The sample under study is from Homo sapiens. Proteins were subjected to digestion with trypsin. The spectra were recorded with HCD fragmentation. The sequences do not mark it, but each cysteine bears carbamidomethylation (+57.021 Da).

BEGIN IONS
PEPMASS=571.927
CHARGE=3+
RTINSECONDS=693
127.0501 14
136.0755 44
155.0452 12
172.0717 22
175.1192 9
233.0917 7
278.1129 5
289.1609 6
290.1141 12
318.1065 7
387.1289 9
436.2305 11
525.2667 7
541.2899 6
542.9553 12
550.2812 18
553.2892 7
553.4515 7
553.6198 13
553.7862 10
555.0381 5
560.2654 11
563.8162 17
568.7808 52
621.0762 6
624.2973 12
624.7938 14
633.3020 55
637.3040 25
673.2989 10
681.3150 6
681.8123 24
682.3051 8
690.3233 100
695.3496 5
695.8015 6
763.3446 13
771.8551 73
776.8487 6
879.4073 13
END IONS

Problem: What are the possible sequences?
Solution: GNYNESR[Methyl]GGQSNFNR (confident)

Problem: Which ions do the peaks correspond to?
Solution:
175.1192	y1
289.1609	y2
436.2305	y3
637.3040	y5
879.4073	y8
525.2667	y9^2
568.7808	y10^2
633.3020	y11^2
690.3233	y12^2
771.8551	y13^2
172.0717	b2
560.2654	y10-17^2
624.2973	y11-18^2
624.7938	y11-17^2
681.3150	y12-18^2
681.8123	y12-17^2
763.3446	y13-17^2
155.0452	b2-17
318.1065	b3-17
278.1129	internal NY
136.0755	immonium Y

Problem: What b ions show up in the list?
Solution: b2.

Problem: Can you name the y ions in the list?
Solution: y1, y2, y3, y5, y8, y9, y10, y11, y12 and y13.

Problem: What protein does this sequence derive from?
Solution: Protein virilizer homolog (VIRMA, Q69YN4), residues 1735 to 1749.